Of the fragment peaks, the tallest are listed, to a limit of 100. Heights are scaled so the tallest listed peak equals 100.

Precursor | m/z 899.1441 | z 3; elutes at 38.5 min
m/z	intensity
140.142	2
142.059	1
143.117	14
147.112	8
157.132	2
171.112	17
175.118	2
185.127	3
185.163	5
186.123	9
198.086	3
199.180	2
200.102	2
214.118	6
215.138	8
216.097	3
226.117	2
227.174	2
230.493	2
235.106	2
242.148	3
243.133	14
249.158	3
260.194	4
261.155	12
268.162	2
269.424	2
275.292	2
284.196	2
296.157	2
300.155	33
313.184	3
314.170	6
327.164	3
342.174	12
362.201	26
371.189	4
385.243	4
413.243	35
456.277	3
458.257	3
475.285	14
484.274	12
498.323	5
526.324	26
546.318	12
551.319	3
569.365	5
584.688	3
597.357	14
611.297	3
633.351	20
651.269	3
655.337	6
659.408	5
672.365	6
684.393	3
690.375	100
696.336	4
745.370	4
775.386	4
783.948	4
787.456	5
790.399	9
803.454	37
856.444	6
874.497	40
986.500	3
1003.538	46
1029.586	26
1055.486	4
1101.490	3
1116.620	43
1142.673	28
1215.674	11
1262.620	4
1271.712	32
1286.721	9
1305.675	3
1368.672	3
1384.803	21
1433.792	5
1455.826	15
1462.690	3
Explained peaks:
mz,ion
690.375,y7
1003.538,y10
1116.620,y11
874.497,y9
803.454,y8
413.243,b4
300.155,b3
526.324,b5
362.201,y3
633.351,y6
171.112,b2
597.357,b6
475.285,y4
143.117,a2
243.133,internal IE
261.155,y2
546.318,y5
1215.674,y12
1286.721,y13
215.138,internal LT
147.112,y1
314.170,internal IEA
672.365,y7-H2O
1433.792,y14
569.365,a6
498.323,a5
1262.620,b12
371.189,internal EALG
385.243,a4
684.393,b7
986.500,y10-NH3
242.148,internal ALG
1462.690,b14-H2O
216.097,internal TN
198.086,internal TN-H2O
185.127,internal IA
458.257,y4-NH3
284.196,internal AVI
227.174,internal LI
296.157,internal IEA-H2O
199.180,internal LI-CO
235.106,internal SF
157.132,internal IA-CO
Sequence: GIELIASENFTSFAVIEALGSALTNK
Probability correct: 0.99
Elemental formula: C121H195N29O40 | Bonds covered: 20 of 25 | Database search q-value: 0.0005

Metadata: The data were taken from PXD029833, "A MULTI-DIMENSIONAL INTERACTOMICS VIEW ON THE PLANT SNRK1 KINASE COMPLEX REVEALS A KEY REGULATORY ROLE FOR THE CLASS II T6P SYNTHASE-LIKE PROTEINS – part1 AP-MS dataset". This sample is of Arabidopsis thaliana origin. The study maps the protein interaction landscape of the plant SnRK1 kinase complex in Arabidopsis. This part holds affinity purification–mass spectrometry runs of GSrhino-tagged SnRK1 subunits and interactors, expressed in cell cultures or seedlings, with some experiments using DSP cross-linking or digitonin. Digested with trypsin.